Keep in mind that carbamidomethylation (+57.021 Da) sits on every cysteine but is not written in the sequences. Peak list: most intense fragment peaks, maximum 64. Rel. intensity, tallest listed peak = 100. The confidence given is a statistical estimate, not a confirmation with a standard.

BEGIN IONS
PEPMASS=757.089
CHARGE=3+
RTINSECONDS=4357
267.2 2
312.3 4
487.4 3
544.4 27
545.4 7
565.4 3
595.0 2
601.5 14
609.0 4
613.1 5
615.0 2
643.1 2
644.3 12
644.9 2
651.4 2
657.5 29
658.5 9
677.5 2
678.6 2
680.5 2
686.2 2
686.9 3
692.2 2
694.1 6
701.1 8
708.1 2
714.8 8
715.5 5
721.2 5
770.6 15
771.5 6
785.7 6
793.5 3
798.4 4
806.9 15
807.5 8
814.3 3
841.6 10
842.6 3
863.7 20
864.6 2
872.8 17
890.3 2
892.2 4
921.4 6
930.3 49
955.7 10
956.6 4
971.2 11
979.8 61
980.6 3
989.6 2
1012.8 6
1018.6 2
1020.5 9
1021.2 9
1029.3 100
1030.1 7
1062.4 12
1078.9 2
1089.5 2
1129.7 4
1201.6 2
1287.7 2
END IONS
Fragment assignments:
y4	487.4
y5 +G	544.4
y6 +L	657.5
y7 +I	770.6
y8 +A	841.6
y9 +N	955.7
y11^2 +RL	613.1
y12^2 +E	677.5
y13^2 +S	721.2
y15^2 +CE(me)	872.8
y16^2 +D	930.3
y17^2 +V	979.8
y18^2 +V	1029.3
b3 +LVV	312.3
b10	1201.6
b10^2	601.5
b14^2	806.9
b16^2 +LG	892.2
b18^2 +QI	1012.8
b19^2 +V	1062.4
b15^2 or y15-H2O^2	863.7
y5 iso1	545.4
y6 iso1	658.5
y7 iso1	771.5
y8 iso1	842.6
y9 iso1	956.6
Sequence: LVVVDCE(me)SERLNAILGQIVK (confidence 0.70); alternatively LVVVDCESE(me)RLNAILGQIVK (confidence 0.10); alternatively LVVVD(me)CESERLNAILGQIVK (confidence 0.05); alternatively something else (confidence 0.15)
Too few site-determining ions to place the modification firmly.

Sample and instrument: Species in the dataset: Mus musculus and Rattus norvegicus. Sample details: method: Orbitrap Elite, nanoLC-MS/MS, CID top-10, positive; genotype: Noelin-1/2/3 triple knockout; treatment: affinity purification with anti-GluA1-4 antibody mix. Digestion protease: trypsin. Fragmentation: CID. Expect fragment mass errors of up to 0.5 m/z.